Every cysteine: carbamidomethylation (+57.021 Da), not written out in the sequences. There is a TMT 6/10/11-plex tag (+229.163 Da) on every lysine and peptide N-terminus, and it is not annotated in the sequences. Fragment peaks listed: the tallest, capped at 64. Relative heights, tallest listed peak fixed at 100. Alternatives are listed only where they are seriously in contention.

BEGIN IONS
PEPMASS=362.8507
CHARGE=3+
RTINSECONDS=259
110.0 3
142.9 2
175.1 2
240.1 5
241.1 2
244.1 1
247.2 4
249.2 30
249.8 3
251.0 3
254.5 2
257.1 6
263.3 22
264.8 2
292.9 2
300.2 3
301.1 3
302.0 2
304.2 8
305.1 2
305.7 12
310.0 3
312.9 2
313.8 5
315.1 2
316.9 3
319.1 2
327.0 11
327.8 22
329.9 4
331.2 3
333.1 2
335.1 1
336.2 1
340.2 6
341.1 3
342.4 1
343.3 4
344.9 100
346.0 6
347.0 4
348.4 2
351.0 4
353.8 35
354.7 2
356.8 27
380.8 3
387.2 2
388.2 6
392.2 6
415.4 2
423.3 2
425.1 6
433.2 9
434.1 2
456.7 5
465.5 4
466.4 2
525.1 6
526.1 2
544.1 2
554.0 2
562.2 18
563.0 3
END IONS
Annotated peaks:
- 175.1: y1 +R
- 304.2: y2 +E
- 433.2: y3 +E
- 562.2: y4 +E
- 301.1: b1 +A
- 388.2: b2 +S
- 263.3: b3 2+ +H
- 327.8: b4 2+ +E
- 356.8: p-H2O 3+
- 110.0: H immonium
- 434.1: y3 isotope
Proposed peptide: ASHEEER [0.98]
Modified residues: only the fixed ones | Theoretical neutral mass: 1085.5304 Da | Error: -0.2 ppm | Share of listed intensity explained: 27% | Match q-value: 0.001 | Source protein: Nestin (Nes, Q6P5H2) | Taxon: Mus musculus | Measured neutral mass: 1085.530 Da

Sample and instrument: Species of origin: Mus musculus. Protease used: trypsin. Precursor fragmentation: CID. Fragments were measured at unit resolution, so match them within 0.5 m/z.